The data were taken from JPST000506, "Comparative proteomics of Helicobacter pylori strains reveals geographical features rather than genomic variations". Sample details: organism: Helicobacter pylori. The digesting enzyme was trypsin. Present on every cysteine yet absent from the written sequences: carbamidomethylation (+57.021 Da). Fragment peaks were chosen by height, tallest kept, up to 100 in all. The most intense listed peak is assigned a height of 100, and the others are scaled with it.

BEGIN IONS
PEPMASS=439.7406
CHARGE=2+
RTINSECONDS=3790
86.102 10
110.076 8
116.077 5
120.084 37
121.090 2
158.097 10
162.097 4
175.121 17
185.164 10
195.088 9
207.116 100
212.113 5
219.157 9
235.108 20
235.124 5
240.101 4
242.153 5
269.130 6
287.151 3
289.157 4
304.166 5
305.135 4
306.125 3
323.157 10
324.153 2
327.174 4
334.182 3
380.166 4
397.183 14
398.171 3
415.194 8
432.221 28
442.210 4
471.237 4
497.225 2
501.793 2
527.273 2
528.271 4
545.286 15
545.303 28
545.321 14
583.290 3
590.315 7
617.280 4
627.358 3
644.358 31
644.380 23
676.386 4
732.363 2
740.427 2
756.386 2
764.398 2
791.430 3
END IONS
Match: SFVIQER 0.99
PTMs: none
Elemental formula: C39H63N11O12
Explained intensity: 54%
Backbone bonds with an ion: 6 of 6
Residues whose order the peaks leave open: none
Ions assigned: a2 (207.116), imm F (120.084), y4 (545.303), y3 (432.221), y5 (644.380), b2 (235.108), y1 (175.121), y3-NH3 (415.194), internal-IQ (242.153), y2 (304.166), y4-NH3 (528.271), b3 (334.182), y5-NH3 (627.358), y6 (791.430)